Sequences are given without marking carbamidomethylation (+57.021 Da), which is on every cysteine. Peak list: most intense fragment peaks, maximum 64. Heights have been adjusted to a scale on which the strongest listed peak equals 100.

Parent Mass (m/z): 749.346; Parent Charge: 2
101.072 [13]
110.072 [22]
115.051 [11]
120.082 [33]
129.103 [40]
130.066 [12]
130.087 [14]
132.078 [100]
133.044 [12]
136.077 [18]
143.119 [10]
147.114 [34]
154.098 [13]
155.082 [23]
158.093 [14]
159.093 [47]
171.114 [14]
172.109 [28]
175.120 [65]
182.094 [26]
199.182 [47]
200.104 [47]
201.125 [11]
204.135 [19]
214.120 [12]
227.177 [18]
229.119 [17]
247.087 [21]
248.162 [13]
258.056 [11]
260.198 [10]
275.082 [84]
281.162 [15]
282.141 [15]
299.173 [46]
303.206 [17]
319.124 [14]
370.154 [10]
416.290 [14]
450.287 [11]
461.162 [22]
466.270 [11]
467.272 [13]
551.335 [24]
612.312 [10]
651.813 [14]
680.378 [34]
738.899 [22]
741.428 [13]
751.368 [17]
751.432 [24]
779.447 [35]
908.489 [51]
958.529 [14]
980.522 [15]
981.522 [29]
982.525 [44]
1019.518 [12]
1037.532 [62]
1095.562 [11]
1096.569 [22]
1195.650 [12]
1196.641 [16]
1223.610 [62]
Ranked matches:
  NCWEEVETFKR [high]
Chemical formula: C65H96N18O21S
Calculated mass: 1496.6718 Da
Intensity explained: 38%
Cleavages seen: 8 of 10
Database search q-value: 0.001
Measured neutral mass: 1496.677 Da
Specificity: one end was not made by the enzyme
Stretches of unproven order: N1-C2, F9-K10
Peak labels:
  120.082 imm. F
  133.044 imm. C(cam)
  158.093 y1-NH3
  159.093 imm. W
  175.120 y1
  247.087 a2
  258.056 b2-NH3
  275.082 b2
  450.287 y3
  461.162 b3
  551.335 y4
  612.312 y9(2+)
  680.378 y5
  779.447 y6
  908.489 y7
  1019.518 y8-H2O
  1037.532 y8
  1223.610 y9

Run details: The biological material was derived from Candida albicans. The sample: material: isolated mitochondria; extract: FASP trypsin digest. For digestion, trypsin was used. Instrument used: LTQ Orbitrap Elite. Fragmentation used: HCD.